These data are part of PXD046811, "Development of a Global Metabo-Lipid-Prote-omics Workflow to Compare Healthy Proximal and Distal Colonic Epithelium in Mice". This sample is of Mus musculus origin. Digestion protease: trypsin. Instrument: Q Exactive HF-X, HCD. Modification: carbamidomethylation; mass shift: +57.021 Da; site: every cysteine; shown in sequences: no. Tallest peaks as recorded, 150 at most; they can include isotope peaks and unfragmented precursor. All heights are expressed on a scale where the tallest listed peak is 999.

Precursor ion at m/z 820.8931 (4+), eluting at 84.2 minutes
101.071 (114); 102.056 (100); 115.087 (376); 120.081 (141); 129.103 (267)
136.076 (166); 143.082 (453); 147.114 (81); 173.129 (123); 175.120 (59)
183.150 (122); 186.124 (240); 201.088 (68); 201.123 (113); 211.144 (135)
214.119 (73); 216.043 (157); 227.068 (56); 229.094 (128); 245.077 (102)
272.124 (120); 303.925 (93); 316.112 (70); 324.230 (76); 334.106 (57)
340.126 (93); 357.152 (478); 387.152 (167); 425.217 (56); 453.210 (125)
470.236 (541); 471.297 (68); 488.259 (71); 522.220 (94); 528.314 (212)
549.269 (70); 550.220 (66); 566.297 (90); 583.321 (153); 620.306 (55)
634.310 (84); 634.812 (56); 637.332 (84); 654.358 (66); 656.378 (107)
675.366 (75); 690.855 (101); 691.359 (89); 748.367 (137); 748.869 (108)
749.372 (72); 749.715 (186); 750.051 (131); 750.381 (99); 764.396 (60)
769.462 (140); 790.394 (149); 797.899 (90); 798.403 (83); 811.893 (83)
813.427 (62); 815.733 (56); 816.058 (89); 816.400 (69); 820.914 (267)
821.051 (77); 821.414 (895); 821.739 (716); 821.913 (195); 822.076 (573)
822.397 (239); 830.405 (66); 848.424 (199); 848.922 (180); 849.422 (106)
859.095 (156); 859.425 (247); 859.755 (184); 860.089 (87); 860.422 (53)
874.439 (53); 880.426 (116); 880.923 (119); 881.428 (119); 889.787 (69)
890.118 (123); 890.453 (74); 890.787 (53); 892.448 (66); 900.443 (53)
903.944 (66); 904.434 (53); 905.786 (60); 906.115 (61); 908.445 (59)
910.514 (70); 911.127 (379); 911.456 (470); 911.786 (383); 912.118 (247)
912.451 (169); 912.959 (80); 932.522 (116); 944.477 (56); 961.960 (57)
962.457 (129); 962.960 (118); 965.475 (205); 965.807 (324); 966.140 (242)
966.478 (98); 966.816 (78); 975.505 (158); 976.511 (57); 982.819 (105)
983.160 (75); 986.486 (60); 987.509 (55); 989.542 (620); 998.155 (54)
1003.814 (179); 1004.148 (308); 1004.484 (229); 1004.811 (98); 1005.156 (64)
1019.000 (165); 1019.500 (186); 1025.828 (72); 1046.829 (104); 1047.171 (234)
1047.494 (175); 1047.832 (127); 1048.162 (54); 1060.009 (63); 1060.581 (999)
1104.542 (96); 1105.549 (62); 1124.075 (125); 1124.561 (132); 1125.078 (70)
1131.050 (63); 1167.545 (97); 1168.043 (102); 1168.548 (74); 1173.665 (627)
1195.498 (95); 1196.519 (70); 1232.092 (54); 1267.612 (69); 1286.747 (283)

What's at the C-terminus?
Arginine, written R.

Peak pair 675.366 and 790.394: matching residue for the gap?
The gap equals 115.028 and corresponds to aspartate (D), which has a residue mass of 115.027.

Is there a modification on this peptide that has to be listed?
Yes, it carries oxidation on M12.

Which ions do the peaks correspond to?
mz,ion
175.120,y_1+
675.366,y_6+
790.394,y_7+
975.505,y_9+
488.259,y_9++
1104.542,y_10+
1267.612,y_11+
634.310,y_11++
690.855,y_12++
748.367,y_13++
797.899,y_14++
848.424,y_15++
1167.545,y_20++
859.095,y_22+++
911.127,y_24+++
965.475,y_25+++
1003.814,y_26+++
1046.829,y_27+++
143.082,b_2+
272.124,b_3+
387.152,b_4+
550.220,b_5+
903.944,y_16-NH3++
115.087,a_2+
522.220,a_5+
316.112,internal-AED
101.071,Imm-Q
102.056,Imm-E
120.081,Imm-F
136.076,Imm-Y
634.812,y_11++ isotope
691.359,y_12++ isotope
748.869,y_13++ isotope
749.372,y_13++ 2nd isotope
798.403,y_14++ isotope
848.922,y_15++ isotope
849.422,y_15++ 2nd isotope
859.425,y_22+++ isotope
859.755,y_22+++ 2nd isotope
860.089,y_22+++ 3rd isotope
911.456,y_24+++ isotope
911.786,y_24+++ 2nd isotope
912.118,y_24+++ 3rd isotope
965.807,y_25+++ isotope
966.140,y_25+++ 2nd isotope
966.478,y_25+++ 3rd isotope
976.511,y_9+ isotope
1004.148,y_26+++ isotope
1004.484,y_26+++ 2nd isotope
1004.811,y_26+++ 3rd isotope
1047.171,y_27+++ isotope
1105.549,y_10+ isotope
1168.043,y_20++ isotope
1168.548,y_20++ 2nd isotope

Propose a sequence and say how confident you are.
* AAEDYGVIKTDM(ox)FQTVDLYEGKDMAAVQR (confidence 99%)